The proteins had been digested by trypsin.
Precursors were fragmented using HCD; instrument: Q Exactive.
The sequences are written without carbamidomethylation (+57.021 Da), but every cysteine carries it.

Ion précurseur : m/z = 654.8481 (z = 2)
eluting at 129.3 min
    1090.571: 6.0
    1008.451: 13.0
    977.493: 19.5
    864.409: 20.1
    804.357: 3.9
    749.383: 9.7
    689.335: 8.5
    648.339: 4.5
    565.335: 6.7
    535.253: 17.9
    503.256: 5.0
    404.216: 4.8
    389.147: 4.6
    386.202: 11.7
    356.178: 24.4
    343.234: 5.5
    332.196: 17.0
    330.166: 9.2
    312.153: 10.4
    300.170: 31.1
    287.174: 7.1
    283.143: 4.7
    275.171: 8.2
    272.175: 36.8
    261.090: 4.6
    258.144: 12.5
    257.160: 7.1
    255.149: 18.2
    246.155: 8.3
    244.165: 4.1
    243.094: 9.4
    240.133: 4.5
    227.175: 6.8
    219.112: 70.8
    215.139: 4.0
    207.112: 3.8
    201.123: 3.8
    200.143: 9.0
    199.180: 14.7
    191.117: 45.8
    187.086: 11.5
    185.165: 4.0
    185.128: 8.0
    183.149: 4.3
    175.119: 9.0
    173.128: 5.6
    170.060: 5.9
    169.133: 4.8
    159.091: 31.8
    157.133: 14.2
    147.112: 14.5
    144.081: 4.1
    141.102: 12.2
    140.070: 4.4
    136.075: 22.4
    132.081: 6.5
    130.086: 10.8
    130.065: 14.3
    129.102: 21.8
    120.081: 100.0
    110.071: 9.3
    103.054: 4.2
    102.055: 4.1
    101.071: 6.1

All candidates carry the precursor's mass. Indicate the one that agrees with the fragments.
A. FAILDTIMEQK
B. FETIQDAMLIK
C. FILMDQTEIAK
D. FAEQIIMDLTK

A, namely FAILDTIMEQK.

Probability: 0.99
Peak annotations: 101.071 is imm Q, 102.055 is imm E, 120.081 is imm F, 129.102 is y1-18, 130.086 is y1-17, 147.112 is y1, 157.133 is int(AI-28), 185.128 is int(AI), 191.117 is a2, 199.180 is int(IL-28), 215.139 is int(TI), 219.112 is b2, 227.175 is int(IL), 257.160 is y2-18, 258.144 is y2-17, 261.090 is int(ME), 275.171 is y2, 312.153 is int(LDT-18), 330.166 is int(LDT), 332.196 is b3, 386.202 is y3-18, 389.147 is int(MEQ), 404.216 is y3, 535.253 is y4, 648.339 is y5, 749.383 is y6, 864.409 is y7, 977.493 is y8, 1090.571 is y9